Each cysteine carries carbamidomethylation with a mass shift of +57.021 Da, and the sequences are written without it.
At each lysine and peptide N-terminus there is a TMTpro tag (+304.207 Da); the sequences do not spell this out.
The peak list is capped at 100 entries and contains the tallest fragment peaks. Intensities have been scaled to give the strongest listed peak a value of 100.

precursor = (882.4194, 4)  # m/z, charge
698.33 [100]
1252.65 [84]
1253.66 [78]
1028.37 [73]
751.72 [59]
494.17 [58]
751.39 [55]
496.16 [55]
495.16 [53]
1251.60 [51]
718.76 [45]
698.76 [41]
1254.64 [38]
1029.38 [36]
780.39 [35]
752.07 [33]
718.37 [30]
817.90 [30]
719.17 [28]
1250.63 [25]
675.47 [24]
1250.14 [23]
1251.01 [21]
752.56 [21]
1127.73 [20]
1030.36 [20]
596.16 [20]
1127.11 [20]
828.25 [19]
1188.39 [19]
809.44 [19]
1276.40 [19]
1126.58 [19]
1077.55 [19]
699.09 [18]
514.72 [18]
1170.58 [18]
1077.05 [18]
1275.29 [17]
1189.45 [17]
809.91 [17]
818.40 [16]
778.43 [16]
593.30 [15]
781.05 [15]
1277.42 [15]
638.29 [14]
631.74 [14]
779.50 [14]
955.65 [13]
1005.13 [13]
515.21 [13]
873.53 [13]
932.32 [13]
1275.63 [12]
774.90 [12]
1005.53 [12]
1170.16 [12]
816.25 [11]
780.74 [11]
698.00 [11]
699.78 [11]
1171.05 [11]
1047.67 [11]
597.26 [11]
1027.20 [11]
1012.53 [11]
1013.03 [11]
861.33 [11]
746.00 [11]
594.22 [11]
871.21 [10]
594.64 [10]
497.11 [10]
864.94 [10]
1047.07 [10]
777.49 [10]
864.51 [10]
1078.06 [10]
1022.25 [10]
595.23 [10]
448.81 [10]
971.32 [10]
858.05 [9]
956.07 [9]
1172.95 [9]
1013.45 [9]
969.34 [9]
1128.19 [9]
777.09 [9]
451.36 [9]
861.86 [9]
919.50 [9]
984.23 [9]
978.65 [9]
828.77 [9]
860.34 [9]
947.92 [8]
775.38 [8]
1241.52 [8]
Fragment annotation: 596.16 y4, 816.25 y6 +GY, 1028.37 y8 +PD, 1188.39 y9 +C, 1275.29 y10 +S, 752.07 y12^2 +EV, 817.90 y13^2 +M, 955.65 y15^2 +CD, 1012.53 b13^2, 1077.05 b14^2 +E, 1126.58 b15^2 +V, 1170.16 b16^2 +S, 1250.14 b17^2 +C, 1029.38 y8 M+1, 1189.45 y9 M+1
Best hit: LPAQTVGDVKCDMEVSCPDGYTCCR (prob. 99%)
Modified residues: only the fixed ones
Elemental formula: C133[13C]14H238N36[15N]4O49S5
Order not fixed by the main ion series: L1-K10, C11-D12, P18-D19, G20-Y21, T22-R25

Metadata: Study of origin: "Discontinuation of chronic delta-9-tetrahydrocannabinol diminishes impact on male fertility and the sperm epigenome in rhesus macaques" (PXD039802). The biological material was derived from Macaca mulatta. Adult male rhesus macaques consumed daily THC edibles with stepwise dose increases, then stopped THC; each animal served as its own control. Seminal fluid was sampled before THC, at moderate and heavy THC doses, and after discontinuation, and compared by TMT quantitative proteomics. Sample details: run type: fraction series; material: seminal fluid; mixed conditions: pre-THC, moderate THC, heavy THC and post-discontinuation samples plus pooled reference. The protease used was trypsin. What were the spectra measured on? Orbitrap Fusion. Fragment masses are of low resolution, good to about 0.5 m/z.